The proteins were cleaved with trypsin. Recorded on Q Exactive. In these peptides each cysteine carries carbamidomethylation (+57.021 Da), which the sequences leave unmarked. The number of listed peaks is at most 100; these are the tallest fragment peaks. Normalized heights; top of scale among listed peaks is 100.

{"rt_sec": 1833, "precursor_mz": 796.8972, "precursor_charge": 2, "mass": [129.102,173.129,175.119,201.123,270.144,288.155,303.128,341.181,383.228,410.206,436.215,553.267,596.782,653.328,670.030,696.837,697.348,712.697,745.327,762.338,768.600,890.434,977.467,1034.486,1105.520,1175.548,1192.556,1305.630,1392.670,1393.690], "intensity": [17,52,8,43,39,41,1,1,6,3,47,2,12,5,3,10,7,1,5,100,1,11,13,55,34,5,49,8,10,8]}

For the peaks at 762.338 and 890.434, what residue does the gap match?
The difference is 128.096, which corresponds to lysine (K), residue mass 128.095.

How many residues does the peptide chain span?
16 residues in total.

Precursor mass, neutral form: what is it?
Take the m/z, subtract 1.00728, multiply what remains by 2, and you get 1591.780 Da.

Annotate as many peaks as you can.
mz,ion
175.119,y1
436.215,y4
762.338,y7
890.434,y8
977.467,y9
1034.486,y10
1105.520,y11
553.267,y11^2+
1192.556,y12
596.782,y12^2+
1305.630,y13
653.328,y13^2+
1392.670,y14
696.837,y14^2+
201.123,b2
288.155,b3
270.144,b3-H2O
383.228,b4-H2O
173.129,a2
303.128,internal SAGS

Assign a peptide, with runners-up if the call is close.
SLSLSAGSKPNDSSSR [almost certain, 99%]

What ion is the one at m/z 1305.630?
That's y13 at m/z 1305.630, in other words the last 13 residues (LSAGSKPNDSSSR), charge 1+.

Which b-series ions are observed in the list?
b2 and b3.